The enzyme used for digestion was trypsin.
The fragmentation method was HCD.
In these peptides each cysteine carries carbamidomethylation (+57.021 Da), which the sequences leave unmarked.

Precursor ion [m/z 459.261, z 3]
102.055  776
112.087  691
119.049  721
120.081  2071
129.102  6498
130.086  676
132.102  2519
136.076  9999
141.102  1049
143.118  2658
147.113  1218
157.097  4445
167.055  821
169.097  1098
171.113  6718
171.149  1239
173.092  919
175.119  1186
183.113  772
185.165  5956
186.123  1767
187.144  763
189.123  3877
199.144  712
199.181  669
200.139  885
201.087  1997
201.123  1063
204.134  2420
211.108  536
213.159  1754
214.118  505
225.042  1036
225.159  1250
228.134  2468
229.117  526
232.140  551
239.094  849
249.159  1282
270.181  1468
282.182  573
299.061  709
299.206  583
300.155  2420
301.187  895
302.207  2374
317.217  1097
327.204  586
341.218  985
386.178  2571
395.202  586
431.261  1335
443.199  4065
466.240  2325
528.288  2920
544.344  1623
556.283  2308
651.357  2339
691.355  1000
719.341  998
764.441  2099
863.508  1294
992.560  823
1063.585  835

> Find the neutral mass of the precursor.
1374.761 Da, the result of (m/z minus 1.00728) times 3.

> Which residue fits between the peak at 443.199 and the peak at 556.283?
Taking the difference yields 113.084, in agreement with leucine or isoleucine (L/I), residue mass 113.084.

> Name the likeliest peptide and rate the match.
RNDGIYIINLGK 0.99

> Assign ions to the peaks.
147.113 [y1 +K] | 204.134 [y2 +G] | 317.217 [y3 +L] | 431.261 [y4 +N] | 544.344 [y5 +I] | 386.178 [b3 +RND] | 443.199 [b4 +G] | 556.283 [b5 +I] | 719.341 [b6 +Y] | 129.102 [y1-H2O] | 130.086 [y1-NH3] | 186.123 [y2-H2O] | 299.206 [y3-H2O] | 528.288 [a5] | 691.355 [a6] | 341.218 [internal IIN] | 112.087 [imm(R-NH3)] | 136.076 [imm(Y)]

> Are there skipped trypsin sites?
1: after R1.

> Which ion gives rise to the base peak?
m/z 136.076 corresponds to imm(Y), i.e. the immonium ion of tyrosine.

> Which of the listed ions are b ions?
b3, b4, b5 and b6.

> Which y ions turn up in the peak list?
y1, y2, y3, y4 and y5.